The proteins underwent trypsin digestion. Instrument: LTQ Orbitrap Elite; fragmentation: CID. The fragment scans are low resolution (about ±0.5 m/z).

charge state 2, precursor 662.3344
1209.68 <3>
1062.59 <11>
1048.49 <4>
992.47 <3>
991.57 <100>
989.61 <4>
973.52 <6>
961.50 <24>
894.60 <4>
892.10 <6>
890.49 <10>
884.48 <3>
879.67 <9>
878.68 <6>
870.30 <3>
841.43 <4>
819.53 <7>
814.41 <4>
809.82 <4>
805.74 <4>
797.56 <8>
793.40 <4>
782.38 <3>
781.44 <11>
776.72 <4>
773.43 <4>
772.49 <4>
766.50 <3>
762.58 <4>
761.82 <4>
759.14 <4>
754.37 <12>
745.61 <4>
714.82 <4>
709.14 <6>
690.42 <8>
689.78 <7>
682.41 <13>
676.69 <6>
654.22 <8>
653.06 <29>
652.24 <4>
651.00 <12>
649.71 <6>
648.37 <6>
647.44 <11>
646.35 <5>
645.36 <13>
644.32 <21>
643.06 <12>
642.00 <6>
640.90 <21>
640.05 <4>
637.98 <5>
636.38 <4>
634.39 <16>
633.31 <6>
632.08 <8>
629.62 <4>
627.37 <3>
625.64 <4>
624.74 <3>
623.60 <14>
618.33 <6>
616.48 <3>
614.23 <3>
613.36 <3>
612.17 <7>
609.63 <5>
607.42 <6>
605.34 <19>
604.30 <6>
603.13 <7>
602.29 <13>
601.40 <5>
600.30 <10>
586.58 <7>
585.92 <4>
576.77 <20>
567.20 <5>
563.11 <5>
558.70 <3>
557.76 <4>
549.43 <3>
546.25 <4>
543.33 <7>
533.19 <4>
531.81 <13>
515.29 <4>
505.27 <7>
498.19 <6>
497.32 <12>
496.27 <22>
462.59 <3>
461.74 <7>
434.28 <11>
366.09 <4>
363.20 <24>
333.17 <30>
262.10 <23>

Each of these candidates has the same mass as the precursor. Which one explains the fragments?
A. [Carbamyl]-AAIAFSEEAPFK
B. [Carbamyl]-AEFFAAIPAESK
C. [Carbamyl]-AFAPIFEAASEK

Option C: [Carbamyl]-AFAPIFEAASEK. How many b and y ions does each candidate match? 4 for A, 9 for B and 20 for C.

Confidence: 90%
What each peak is: 991.57 y9+, 333.17 b3+, 961.50 b9+, 363.20 y3+, 262.10 b2+, 496.27 y9++, 605.34 y11++, 634.39 y6+, 531.81 y10++, 781.44 y7+, 1062.59 y10+, 434.28 y4+, 890.49 b8+, 690.42 b6+, 819.53 b7+, 543.33 b5+, 505.27 y5+, 973.52 y9-H2O+, 894.60 y8+, 1048.49 b10+, 515.29 a5+, 1209.68 y11+, 782.38 y7+ 13C, 992.47 y9+ 13C